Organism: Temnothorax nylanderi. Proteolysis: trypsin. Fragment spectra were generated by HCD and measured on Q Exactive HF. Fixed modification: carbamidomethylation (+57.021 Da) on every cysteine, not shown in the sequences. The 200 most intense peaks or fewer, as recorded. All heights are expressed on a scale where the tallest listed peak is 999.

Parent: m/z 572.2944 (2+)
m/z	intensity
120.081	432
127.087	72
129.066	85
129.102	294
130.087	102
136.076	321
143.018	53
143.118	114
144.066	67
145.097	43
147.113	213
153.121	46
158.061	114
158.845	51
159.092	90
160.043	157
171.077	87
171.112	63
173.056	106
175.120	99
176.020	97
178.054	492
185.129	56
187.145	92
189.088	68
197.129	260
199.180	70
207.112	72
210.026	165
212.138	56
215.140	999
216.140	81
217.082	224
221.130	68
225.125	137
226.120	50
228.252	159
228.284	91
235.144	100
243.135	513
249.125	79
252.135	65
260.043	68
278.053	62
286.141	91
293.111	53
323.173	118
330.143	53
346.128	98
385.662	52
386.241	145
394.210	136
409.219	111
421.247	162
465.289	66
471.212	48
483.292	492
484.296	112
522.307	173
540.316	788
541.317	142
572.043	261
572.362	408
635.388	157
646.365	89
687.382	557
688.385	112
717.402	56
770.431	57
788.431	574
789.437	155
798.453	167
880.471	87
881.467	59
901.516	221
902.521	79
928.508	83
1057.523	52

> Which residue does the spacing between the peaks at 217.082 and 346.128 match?
Spacing 129.046 -> glutamate (E), residue mass 129.043.

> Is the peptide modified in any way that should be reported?
Nope.

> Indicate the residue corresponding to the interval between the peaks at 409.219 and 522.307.
The distance between the peaks is 113.088, which fits the residue mass of leucine or isoleucine (L/I), 113.084.

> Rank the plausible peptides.
#1 TDEYLIFSR - 90%

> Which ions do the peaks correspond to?
120.081: F immonium, 136.076: Y immonium, 217.082: b2, 522.307: y4, 798.453: y6, 635.388: y5, 409.219: y3, 175.120: y1, 346.128: b3, 189.088: a2

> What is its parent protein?
Uncharacterized protein LOC112465267 isoform X1 (LOC112465267, A0A6J1R0J8, Temnothorax curvispinosus), residues 544 to 552 (shared; other genes: 1).

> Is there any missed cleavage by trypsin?
Count: 0.